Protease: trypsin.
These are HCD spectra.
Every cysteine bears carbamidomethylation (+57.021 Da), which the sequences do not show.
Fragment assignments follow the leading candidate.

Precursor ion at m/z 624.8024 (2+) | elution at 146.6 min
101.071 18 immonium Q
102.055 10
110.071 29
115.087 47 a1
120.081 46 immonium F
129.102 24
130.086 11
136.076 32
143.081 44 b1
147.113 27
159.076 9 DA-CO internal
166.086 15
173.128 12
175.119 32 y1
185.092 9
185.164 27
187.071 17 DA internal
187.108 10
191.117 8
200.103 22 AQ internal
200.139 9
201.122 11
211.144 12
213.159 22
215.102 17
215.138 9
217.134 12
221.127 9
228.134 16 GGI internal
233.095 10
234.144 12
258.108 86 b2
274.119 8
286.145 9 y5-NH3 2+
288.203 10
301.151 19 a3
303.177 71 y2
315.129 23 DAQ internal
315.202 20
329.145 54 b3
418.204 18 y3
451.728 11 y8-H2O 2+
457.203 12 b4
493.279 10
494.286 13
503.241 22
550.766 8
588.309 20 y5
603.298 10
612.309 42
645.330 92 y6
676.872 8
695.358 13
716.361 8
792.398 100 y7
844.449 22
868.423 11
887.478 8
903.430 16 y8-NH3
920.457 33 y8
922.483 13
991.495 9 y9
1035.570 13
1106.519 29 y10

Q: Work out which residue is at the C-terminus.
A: Arginine, symbol R.

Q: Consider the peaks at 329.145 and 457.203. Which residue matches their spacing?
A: A gap of 128.058 fits glutamine (Q), residue mass 128.059.

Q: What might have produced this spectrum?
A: [Carbamyl]-VDAQFGGIDQR, very high, 99%

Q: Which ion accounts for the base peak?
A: The ion observed at m/z 792.398 is y7. It represents the last 7 residues (FGGIDQR), charge 1+.

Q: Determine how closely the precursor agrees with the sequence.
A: Calculated m/z 624.8020 implies an error of +0.6 ppm.